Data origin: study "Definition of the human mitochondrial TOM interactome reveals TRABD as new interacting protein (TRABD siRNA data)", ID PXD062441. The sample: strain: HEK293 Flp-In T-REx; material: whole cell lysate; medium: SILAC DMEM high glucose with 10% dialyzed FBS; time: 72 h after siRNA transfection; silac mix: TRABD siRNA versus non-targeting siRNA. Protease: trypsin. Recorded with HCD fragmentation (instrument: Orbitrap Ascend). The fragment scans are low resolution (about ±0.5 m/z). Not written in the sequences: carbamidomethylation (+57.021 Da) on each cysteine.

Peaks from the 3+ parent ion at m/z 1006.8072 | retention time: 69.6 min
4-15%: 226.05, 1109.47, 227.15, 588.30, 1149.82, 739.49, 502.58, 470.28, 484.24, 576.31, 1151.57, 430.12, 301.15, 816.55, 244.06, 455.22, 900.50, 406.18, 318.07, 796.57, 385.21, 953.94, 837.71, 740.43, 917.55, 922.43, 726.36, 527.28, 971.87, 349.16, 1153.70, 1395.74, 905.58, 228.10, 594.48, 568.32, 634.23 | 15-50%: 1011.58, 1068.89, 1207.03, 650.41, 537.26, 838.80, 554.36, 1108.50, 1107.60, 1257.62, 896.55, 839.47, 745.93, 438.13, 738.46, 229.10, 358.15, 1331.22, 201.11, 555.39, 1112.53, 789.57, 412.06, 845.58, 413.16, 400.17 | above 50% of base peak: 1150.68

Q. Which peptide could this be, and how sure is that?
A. DLEFTIYDDDDVSPFLEGLEER[Label:13C(6)15N(4)]PQR[Label:13C(6)15N(4)], 0.99

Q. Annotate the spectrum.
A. 576.31 is y4, 745.93 is y12^2+, 789.57 is y13^2+, 896.55 is y15^2+, 953.94 is y16^2+, 1011.58 is y17^2+, 1068.89 is y18^2+, 1150.68 is y19^2+, 1207.03 is y20^2+, 1257.62 is y21^2+, 1331.22 is y22^2+, 1395.74 is y23^2+, 229.10 is b2, 358.15 is b3, 1112.53 is b9, 588.30 is b5-H2O, 201.11 is a2, 838.80 is y14^2+ or y21^3+

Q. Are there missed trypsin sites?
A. None present.

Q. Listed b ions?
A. b2, b3 and b9.

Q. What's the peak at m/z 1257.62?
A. m/z 1257.62: y21^2+, the last 21 residues (TIYDDDDVSPFLEGLEERPQR), charge 2+.

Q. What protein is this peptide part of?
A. Proteasome subunit alpha type-1 (PSMA1, P25786), residues 218 to 242.